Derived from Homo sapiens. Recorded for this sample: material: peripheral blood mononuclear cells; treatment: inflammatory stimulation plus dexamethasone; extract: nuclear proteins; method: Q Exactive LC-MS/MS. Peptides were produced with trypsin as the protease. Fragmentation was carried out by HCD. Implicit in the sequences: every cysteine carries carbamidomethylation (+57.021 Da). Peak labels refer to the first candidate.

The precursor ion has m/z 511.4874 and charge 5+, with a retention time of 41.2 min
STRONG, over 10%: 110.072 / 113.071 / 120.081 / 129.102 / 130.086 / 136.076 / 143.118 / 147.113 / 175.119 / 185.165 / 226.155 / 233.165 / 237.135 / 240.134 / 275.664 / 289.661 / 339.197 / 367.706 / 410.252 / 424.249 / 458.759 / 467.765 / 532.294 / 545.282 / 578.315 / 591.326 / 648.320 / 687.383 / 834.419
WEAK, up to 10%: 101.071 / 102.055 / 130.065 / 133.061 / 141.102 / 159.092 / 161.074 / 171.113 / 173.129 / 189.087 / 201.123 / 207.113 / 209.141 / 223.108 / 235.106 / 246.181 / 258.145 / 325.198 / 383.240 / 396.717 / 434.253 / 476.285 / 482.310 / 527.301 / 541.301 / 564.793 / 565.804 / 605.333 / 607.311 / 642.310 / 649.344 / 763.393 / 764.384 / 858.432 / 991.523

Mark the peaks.
147.113 y1; 246.181 y2; 383.240 y3; 482.310 y4; 687.383 y12(2+); 578.315 b5; 289.661 b5(2+); 339.197 b6(2+); 367.706 b7(2+); 424.249 b8(2+); 467.765 b9(2+); 541.301 b10(2+); 129.102 y1-18; 130.086 y1-17; 565.804 y10-18(2+); 458.759 b9-18(2+); 532.294 b10-18(2+); 143.118 int. GI-28; 171.113 int. GI; 173.129 int. IS-28; 201.123 int. IS; 207.113 int. SF-28; 209.141 int. HV-28; 226.155 int. PK; 235.106 int. SF; 237.135 int. HV; 240.134 int. KE-18; 258.145 int. KE; 642.310 int. PKETGE; 102.055 imm. E; 110.072 imm. H; 120.081 imm. F

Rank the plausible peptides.
LRNGHVGISFVPKETGEHLVHVK, probability 0.99

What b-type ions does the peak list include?
b5, b6, b7, b8, b9 and b10.

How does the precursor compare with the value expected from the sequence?
The expected m/z is 511.4868, making the error +1.2 ppm.